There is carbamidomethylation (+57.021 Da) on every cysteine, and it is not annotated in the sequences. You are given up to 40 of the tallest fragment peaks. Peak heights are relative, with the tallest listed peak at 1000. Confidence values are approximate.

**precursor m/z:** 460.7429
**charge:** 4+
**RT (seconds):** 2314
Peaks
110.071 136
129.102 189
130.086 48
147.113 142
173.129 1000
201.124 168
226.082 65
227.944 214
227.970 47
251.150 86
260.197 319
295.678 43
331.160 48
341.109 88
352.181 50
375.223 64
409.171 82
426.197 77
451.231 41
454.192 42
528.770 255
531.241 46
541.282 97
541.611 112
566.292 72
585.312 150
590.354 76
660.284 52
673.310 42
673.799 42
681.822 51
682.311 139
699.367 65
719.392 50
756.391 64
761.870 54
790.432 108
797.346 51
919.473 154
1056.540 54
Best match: SLQNDILHEAESKDLK (0.99)
PTMs: none
Theoretical neutral mass: 1838.9374 Da
Mass error: +2.8 ppm
Stretches of unproven order: S1-L2, D5-I6, S12-K13
Ion assignments: 110.07 [immonium H], 129.10 [y1-18], 130.09 [y1-17], 147.11 [y1], 173.13 [a2], 201.12 [b2], 251.15 [int LH], 260.20 [y2], 295.68 [y5(2+)], 331.16 [int SKD], 375.22 [y3], 426.20 [b4-17], 451.23 [y8-18(2+)], 528.77 [y9(2+)], 585.31 [y10(2+)], 590.35 [y5], 699.37 [y12(2+)], 719.39 [y6], 756.39 [y13(2+)], 790.43 [y7], 919.47 [y8], 1056.54 [y9]

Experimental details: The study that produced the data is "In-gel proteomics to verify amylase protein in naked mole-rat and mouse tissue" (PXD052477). Species listed for the study: Mus musculus and Heterocephalus glaber. Tissue homogenized in RIPA, SDS-PAGE, gel bands (22-65 kDa) excised, reduced, alkylated, trypsin digested, StageTip cleanup; nanoLC C18 on Orbitrap Exploris 480 with FAIMS (-40/-60 V), DDA top 12. Recorded for this sample: extract: in-gel tryptic digest. Protease: trypsin. Fragmentation: HCD; instrument: Orbitrap Exploris 480.